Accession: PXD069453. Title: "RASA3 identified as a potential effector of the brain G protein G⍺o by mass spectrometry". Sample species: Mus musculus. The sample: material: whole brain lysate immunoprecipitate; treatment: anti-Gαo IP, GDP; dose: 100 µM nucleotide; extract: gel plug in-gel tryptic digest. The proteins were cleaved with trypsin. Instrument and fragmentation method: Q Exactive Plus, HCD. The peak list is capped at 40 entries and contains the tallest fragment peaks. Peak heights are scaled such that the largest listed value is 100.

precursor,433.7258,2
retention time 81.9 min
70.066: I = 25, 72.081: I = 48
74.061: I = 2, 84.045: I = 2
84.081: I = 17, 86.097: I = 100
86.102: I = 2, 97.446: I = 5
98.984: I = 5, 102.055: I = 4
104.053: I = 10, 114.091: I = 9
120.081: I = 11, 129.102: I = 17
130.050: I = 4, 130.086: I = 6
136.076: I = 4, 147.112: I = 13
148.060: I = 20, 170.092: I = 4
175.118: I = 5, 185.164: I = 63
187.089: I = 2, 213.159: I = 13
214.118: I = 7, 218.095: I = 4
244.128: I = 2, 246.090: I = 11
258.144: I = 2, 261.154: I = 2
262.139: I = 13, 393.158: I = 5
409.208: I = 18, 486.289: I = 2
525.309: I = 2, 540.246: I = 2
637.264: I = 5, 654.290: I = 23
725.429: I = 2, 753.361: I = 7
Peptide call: LVNMFDK
Confidence: 0.99
Elemental formula: C39H63N9O11S
Monoisotopic mass: 865.4368 Da
Share of listed intensity explained: 80%
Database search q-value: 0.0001
Protein's organism: Mus musculus
Ion assignments:
147.112  y1
262.139  y2
409.208  y3
540.246  y4
654.290  y5
753.361  y6
213.159  b2
129.102  y1-H2O
130.086  y1-NH3
244.128  y2-H2O
637.264  y5-NH3
185.164  a2
214.118  internal VN
218.095  internal NM-CO
246.090  internal NM
393.158  internal NMF
72.081  imm V
84.081  imm K-NH3
86.097  imm L/I
104.053  imm M
120.081  imm F